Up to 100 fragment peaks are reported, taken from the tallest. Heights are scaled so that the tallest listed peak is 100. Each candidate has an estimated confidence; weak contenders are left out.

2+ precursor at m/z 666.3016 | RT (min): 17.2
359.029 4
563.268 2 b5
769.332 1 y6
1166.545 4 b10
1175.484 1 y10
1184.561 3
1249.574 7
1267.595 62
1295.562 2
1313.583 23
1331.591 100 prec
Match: RPHGDRKSCEM(+15.99), probable
Precursor error: +1.2 ppm; Share of listed intensity explained: 52%; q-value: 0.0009; Protein match: Exosome complex component RRP41 (EXOSC4, Q9NPD3); Position in protein: 89-99; Protein's organism: Homo sapiens; Measured neutral mass: 1330.589 Da

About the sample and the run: Sample organism: Homo sapiens. Sample details: strain: C1R.B*07:02; material: B-lymphoblastoid cells; genotype: transfected with HLA-B*07:02; treatment: uninfected; extract: HLA class I peptides immunopurified with W6/32 antibody; fraction: pool 6. Undigested sample; no protease applied. Note that the instrument was Q Exactive.